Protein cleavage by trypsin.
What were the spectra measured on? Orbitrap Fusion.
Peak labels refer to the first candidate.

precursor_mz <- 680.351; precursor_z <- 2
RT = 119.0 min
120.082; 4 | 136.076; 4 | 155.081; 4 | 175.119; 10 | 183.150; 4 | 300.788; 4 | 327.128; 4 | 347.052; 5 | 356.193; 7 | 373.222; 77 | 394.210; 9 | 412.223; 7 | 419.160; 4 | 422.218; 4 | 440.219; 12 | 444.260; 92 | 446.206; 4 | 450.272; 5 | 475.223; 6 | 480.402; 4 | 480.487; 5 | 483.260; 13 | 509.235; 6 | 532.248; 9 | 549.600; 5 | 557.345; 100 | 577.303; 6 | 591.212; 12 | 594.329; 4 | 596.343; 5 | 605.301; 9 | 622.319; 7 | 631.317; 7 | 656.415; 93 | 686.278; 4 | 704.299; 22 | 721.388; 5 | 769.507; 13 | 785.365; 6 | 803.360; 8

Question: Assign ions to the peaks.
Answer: [(175.119, "y1"), (373.222, "y3"), (444.260, "y4"), (557.345, "y5"), (656.415, "y6"), (769.507, "y7"), (594.329, "y11++"), (327.128, "b4"), (440.219, "b5"), (591.212, "b6"), (704.299, "b7"), (803.360, "b8"), (356.193, "y3-NH3"), (686.278, "b7-H2O"), (785.365, "b8-H2O"), (412.223, "a5"), (155.081, "int. GP"), (419.160, "int. GPIC[Trioxidation]"), (475.223, "int. PIC[Trioxidation]L")]

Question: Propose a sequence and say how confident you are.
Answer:
1. GDGPIC[Trioxidation]LVLAPTR (90%)

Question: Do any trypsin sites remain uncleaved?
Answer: The peptide contains none.